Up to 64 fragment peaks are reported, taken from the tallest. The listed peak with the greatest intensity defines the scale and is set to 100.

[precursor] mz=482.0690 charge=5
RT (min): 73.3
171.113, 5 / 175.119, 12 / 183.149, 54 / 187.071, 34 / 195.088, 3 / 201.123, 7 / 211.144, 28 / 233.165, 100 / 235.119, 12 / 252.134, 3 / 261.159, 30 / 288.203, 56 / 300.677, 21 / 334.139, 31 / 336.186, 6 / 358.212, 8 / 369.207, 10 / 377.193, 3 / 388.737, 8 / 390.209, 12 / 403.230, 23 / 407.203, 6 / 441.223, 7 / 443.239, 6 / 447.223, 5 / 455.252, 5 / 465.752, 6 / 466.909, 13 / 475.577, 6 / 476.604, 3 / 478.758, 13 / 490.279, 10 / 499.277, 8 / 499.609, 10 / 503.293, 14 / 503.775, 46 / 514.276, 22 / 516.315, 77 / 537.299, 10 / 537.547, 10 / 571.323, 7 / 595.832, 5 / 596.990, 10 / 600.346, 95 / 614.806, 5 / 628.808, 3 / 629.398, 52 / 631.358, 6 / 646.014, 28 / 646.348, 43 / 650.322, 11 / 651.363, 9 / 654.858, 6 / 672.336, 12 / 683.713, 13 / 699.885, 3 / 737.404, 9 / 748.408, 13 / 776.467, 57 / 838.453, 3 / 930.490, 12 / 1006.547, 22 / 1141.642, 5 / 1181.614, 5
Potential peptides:
1. FLPLFVGHPHAALPATHPLASGR | 0.99
Modifications: none
Elemental formula: C114H172N32O26
Precursor error: -1.4 ppm
Share of listed intensity explained: 56%
Cleavages seen: 16 of 22
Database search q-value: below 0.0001
Measured neutral mass: 2405.309 Da
Order taken from the database: F1-L2, V6-H8, A12-L13, A20-G22
Ions assigned: 175.119 is y1; 390.209 is y4; 503.293 is y5; 600.346 is y6; 300.677 is y6^2+; 737.404 is y7; 369.207 is y7^2+; 838.453 is y8; 455.252 is y9^2+; 1006.547 is y10; 503.775 is y10^2+; 336.186 is y10^3+; 595.832 is y12^2+; 631.358 is y13^2+; 699.885 is y14^2+; 748.408 is y15^2+; 499.277 is y15^3+; 596.990 is y18^3+; 646.014 is y19^3+; 683.713 is y20^3+; 261.159 is b2; 358.212 is b3; 233.165 is a2; 183.149 is internal-LP-CO; 195.088 is internal-GH; 211.144 is internal-LP; 235.119 is internal-HP; 377.193 is internal-PHAA; 407.203 is internal-PATH; 441.223 is internal-FVGH; 490.279 is internal-PHAAL; 651.363 is internal-PLFVGH; 499.609 is y15^3+ isotope; 646.348 is y19^3+ isotope
Likely also present: GEFLLDLR (2+), giving 187.071 is b2; 288.203 is y2; 334.139 is b3; 403.230 is y3; 447.223 is b4; 516.315 is y4; 629.398 is y5; 776.467 is y6

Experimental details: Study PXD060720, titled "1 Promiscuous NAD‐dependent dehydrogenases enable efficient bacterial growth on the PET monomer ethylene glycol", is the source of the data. This sample is of Paracoccus denitrificans SD1 origin. The sample: material: cells. The protease here was trypsin. The peptide ions were fragmented by HCD; the mass spectrometer was Orbitrap Exploris 480.